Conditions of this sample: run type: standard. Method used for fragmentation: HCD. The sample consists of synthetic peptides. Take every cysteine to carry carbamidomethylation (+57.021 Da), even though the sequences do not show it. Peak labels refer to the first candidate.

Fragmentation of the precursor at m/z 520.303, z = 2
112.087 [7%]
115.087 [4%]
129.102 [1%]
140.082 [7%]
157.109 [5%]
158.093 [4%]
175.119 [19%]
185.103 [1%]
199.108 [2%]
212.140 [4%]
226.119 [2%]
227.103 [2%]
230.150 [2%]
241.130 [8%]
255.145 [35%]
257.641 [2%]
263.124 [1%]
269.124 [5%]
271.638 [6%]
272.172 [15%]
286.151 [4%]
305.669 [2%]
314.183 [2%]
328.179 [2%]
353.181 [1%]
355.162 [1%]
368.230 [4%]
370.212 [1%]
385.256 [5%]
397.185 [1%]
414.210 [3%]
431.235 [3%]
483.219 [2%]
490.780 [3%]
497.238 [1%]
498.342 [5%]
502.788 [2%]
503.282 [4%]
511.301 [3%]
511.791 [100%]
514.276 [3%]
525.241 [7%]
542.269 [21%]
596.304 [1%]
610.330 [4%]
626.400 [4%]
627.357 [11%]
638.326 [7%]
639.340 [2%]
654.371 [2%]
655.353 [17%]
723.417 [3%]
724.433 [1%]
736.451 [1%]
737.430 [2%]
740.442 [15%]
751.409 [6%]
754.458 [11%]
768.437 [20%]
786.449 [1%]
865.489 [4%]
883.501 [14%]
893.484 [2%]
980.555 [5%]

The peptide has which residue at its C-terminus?
Arginine, written R.

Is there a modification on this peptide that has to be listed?
No.

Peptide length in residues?
Its length is 8 residues.

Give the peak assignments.
175.12,y1 +R
272.17,y2 +P
385.26,y3 +L
498.34,y4 +I
626.40,y5 +Q
754.46,y6 +Q
883.50,y7 +E
286.15,b2 +RE
414.21,b3 +Q
542.27,b4 +Q
271.64,b4(2+)
655.35,b5 +I
328.18,b5(2+)
768.44,b6 +L
865.49,b7 +P
157.11,y1-H2O
158.09,y1-NH3
255.15,y2-NH3
368.23,y3-NH3
737.43,y6-NH3
269.12,b2-NH3
397.19,b3-NH3
525.24,b4-NH3
263.12,b4-NH3(2+)
638.33,b5-NH3
751.41,b6-NH3
514.28,a4
627.36,a5
740.44,a6
511.30,precursor-H2O(2+)
511.79,precursor-NH3(2+)
370.21,int(QQI)
112.09,imm. R-NH3

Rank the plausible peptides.
REQQILPR (prob. 0.99)

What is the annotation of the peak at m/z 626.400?
Peak m/z 626.400 -> y5: the last 5 residues (QILPR), charge 1+.

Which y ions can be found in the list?
y1, y2, y3, y4, y5, y6 and y7.

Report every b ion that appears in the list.
b2, b3, b4, b5, b6 and b7.

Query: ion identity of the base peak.
The ion at m/z 511.791 is precursor-NH3(2+), corresponding to the whole peptide after loss of ammonia.